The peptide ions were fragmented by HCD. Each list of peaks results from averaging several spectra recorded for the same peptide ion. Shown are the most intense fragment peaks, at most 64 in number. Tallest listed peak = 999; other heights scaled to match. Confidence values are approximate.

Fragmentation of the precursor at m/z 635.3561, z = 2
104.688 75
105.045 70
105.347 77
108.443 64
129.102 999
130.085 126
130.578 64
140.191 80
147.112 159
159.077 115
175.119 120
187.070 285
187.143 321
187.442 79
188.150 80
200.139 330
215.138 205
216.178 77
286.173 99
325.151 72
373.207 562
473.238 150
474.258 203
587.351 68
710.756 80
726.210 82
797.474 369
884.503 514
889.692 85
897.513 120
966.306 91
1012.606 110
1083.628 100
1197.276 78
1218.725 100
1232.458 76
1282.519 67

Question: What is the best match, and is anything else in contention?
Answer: GEAKSPLLTPEK - confident, 99%

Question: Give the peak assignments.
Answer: 147.112 (y1 +K), 373.207 (y3 +PE), 474.258 (y4 +T), 587.351 (y5 +L), 797.474 (y7 +PL), 884.503 (y8 +S), 1012.606 (y9 +K), 1083.628 (y10 +A), 187.070 (b2 +GE), 473.238 (b5 +AKS), 897.513 (b9), 129.102 (y1-H2O), 130.085 (y1-NH3), 159.077 (a2), 187.143 (int LT-CO), 200.139 (int AK), 215.138 (int LT), 188.150 (int LT-CO M+1)

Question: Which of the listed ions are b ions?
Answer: b2, b5 and b9.

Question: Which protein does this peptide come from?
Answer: Aconitate hydratase B (acnB, P36683), residues 74 to 85.